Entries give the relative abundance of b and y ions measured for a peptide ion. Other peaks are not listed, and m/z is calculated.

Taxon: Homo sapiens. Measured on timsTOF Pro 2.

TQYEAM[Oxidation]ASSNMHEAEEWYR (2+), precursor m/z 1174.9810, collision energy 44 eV
(522.219, 82.9) <b4>;(524.262, 45.7) <y3>;(593.257, 36.2) <b5>;(653.304, 100.0) <y4>
(740.292, 98.1) <b6>;(782.347, 9.5) <y5>;(811.329, 45.7) <b7>;(853.384, 22.9) <y6>
(898.361, 38.1) <b8>;(982.427, 23.8) <y7>;(1119.485, 20.0) <y8>

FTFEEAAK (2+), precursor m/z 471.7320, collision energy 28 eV
(249.123, 13.3) <b2>;(289.187, 25.7) <y3>;(418.230, 22.5) <y4>;(547.272, 31.0) <y5>
(694.341, 100.0) <y6>;(725.314, 6.6) <b6>;(795.388, 71.1) <y7>;(796.351, 11.7) <b7>

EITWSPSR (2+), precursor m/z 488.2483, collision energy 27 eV
(243.134, 60.0) <b2>;(359.204, 65.6) <y3>;(446.236, 70.0) <y4>;(632.315, 38.9) <y5>
(733.363, 100.0) <y6>

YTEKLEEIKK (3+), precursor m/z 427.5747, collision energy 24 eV
(265.118, 18.8) <b2>;(275.208, 33.2) <y2>;(444.282, 39.5) <y7²⁺>;(447.216, 18.0) <b7²⁺>
(508.803, 30.1) <y8²⁺>;(517.334, 15.6) <y4>;(559.327, 100.0) <y9²⁺>;(635.340, 17.6) <b5>
(646.377, 25.0) <y5>;(759.461, 31.2) <y6>;(887.556, 32.4) <y7>;(893.425, 21.1) <b7>
(1006.509, 16.4) <b8>;(1016.599, 7.8) <y8>

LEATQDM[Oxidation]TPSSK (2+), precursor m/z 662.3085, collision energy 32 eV
(234.145, 36.3) <y2>;(243.134, 21.4) <b2>;(314.171, 49.2) <b3>;(321.177, 33.8) <y3>
(415.219, 25.9) <b4>;(418.230, 100.0) <y4>;(519.277, 63.7) <y5>;(543.277, 24.4) <b5>
(658.304, 27.4) <b6>;(666.313, 26.4) <y6>;(781.340, 52.7) <y7>;(805.340, 23.4) <b7>
(906.387, 17.9) <b8>;(909.398, 34.3) <y8>;(1003.440, 11.4) <b9>;(1010.446, 60.2) <y9>
(1081.483, 92.5) <y10>;(1090.472, 18.4) <b10>;(1177.504, 16.9) <b11>;(1210.526, 5.5) <y11>

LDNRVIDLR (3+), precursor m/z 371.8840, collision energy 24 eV
(229.118, 43.2) <b2>;(288.203, 100.0) <y2>;(403.230, 47.9) <y3>;(443.267, 39.2) <y7²⁺>
(470.267, 17.6) <b8²⁺>;(499.262, 17.9) <b4>;(500.780, 25.6) <y8²⁺>;(516.314, 17.6) <y4>
(598.331, 33.9) <b5>;(615.382, 15.9) <y5>;(711.415, 15.3) <b6>

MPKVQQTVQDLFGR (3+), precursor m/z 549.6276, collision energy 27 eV
(379.209, 53.2) <y3>;(456.264, 46.8) <b4>;(492.293, 26.6) <y4>;(532.280, 34.5) <y9²⁺>
(584.323, 20.9) <b5>;(607.320, 42.5) <y5>;(735.378, 100.0) <y6>;(758.418, 60.4) <y13²⁺>
(813.429, 18.7) <b7>;(834.447, 34.5) <y7>;(912.497, 26.6) <b8>;(1063.553, 18.0) <y9>
(1155.583, 15.8) <b10>

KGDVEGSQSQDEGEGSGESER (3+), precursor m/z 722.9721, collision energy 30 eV
(301.151, 4.0) <b3>;(304.162, 5.9) <y2>;(391.194, 11.6) <y3>;(400.219, 13.1) <b4>
(401.190, 16.1) <b8²⁺>;(425.680, 26.0) <y8²⁺>;(454.191, 32.7) <y9²⁺>;(508.736, 15.6) <b10²⁺>
(518.713, 16.6) <y10²⁺>;(520.236, 4.9) <y4>;(529.262, 14.4) <b5>;(566.249, 19.6) <b11²⁺>
(576.226, 11.1) <y11²⁺>;(577.258, 30.7) <y5>;(586.283, 12.9) <b6>;(630.771, 29.0) <b12²⁺>
(640.255, 14.4) <y12²⁺>;(659.281, 6.2) <b13²⁺>;(664.290, 22.0) <y6>;(673.315, 11.1) <b7>
(683.771, 9.4) <y13²⁺>;(721.311, 100.0) <y7>;(723.803, 32.9) <b14²⁺>;(747.801, 17.6) <y14²⁺>
(752.313, 23.5) <b15²⁺>;(795.829, 11.9) <b16²⁺>;(801.374, 14.4) <b8>;(819.827, 17.8) <y16²⁺>
(850.354, 15.6) <y8>;(884.349, 5.7) <y17²⁺>;(888.406, 24.3) <b9>;(888.861, 18.3) <b18²⁺>
(907.375, 16.8) <y9>;(932.377, 11.9) <b19²⁺>;(1016.464, 13.6) <b10>;(1036.418, 7.9) <y10>
(1131.491, 10.9) <b11>;(1151.445, 18.1) <y11>;(1260.534, 15.3) <b12>;(1279.503, 2.5) <y12>
(1366.535, 12.9) <y13>

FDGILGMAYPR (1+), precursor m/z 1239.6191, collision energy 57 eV
(435.235, 32.6) <y3>;(506.272, 90.2) <y4>;(546.292, 77.2) <b5>;(637.313, 22.8) <y5>
(694.334, 44.6) <y6>;(805.391, 100.0) <b8>;(807.418, 70.7) <y7>;(968.455, 12.0) <b9>
(977.524, 73.9) <y9>

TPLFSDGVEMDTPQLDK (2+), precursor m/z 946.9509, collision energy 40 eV
(312.192, 26.9) <b3>;(375.224, 11.9) <y3>;(459.260, 10.3) <b4>;(546.292, 17.4) <b5>
(600.335, 24.9) <y5>;(661.319, 18.6) <b6>;(701.383, 20.2) <y6>;(718.341, 10.7) <b7>
(816.410, 9.1) <y7>;(817.409, 11.5) <b8>;(946.452, 55.3) <b9>;(947.450, 100.0) <y8>
(1076.493, 9.9) <y9>;(1232.583, 5.5) <y11>;(1347.610, 4.7) <y12>;(1434.642, 15.0) <y13>

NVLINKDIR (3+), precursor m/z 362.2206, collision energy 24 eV
(266.166, 48.5) <y4²⁺>;(288.203, 100.0) <y2>;(323.188, 29.2) <y5²⁺>;(327.203, 30.5) <b3>
(379.730, 24.0) <y6²⁺>;(399.229, 13.7) <b7²⁺>;(403.230, 60.9) <y3>;(436.272, 44.2) <y7²⁺>
(485.806, 20.2) <y8²⁺>;(531.325, 87.1) <y4>;(645.368, 92.3) <y5>;(682.425, 12.9) <b6>
(758.452, 76.0) <y6>;(871.536, 12.4) <y7>

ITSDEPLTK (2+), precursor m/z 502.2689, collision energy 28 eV
(215.139, 9.2) <b2>;(248.160, 4.6) <y2>;(361.245, 8.5) <y3>;(417.198, 11.7) <b4>
(458.297, 32.7) <y4>;(546.241, 6.4) <b5>;(587.340, 12.9) <y5>;(643.293, 15.7) <b6>
(702.367, 16.1) <y6>;(756.377, 7.3) <b7>;(789.399, 100.0) <y7>;(857.425, 8.3) <b8>
(890.447, 48.9) <y8>

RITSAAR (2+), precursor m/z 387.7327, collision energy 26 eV
(371.240, 13.0) <b3>;(404.225, 24.9) <y4>;(458.272, 23.2) <b4>;(505.273, 65.4) <y5>
(529.309, 84.9) <b5>;(600.346, 41.1) <b6>;(618.357, 100.0) <y6>